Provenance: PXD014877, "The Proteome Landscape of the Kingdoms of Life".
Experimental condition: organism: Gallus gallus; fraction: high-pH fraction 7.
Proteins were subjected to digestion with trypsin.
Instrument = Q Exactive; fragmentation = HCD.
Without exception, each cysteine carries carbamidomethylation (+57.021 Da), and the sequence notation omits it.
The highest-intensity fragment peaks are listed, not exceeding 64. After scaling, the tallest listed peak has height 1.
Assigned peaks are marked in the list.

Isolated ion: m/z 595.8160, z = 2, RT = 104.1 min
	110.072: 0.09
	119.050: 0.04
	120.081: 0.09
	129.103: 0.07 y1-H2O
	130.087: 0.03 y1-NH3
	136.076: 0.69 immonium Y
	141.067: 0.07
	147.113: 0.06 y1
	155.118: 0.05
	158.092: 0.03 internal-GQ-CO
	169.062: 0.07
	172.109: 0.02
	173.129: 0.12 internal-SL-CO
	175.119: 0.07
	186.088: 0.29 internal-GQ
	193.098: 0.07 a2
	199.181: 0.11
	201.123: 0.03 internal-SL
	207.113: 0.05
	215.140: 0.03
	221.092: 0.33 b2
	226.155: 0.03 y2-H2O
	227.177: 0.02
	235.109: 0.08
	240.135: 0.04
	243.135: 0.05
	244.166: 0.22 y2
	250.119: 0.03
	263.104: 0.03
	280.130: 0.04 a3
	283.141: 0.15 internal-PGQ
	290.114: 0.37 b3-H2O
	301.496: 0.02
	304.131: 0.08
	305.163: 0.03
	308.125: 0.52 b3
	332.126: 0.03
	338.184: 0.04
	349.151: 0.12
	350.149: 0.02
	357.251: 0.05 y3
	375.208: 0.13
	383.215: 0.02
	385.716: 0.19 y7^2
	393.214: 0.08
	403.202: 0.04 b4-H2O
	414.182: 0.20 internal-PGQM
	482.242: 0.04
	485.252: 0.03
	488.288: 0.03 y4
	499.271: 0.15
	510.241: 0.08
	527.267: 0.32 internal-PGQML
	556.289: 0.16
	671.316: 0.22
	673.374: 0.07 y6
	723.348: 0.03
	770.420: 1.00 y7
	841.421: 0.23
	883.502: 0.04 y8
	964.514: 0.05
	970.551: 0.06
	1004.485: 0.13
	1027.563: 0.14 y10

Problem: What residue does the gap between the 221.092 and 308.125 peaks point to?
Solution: The gap amounts to 87.033; the matching residue is serine (S) at residue mass 87.032.

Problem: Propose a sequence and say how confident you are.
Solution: YGSLPGQMLPK
Posterior probability: 99%

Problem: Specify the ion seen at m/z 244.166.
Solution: m/z 244.166 is assigned as y2, that is, the last 2 residues (PK), charge 1+.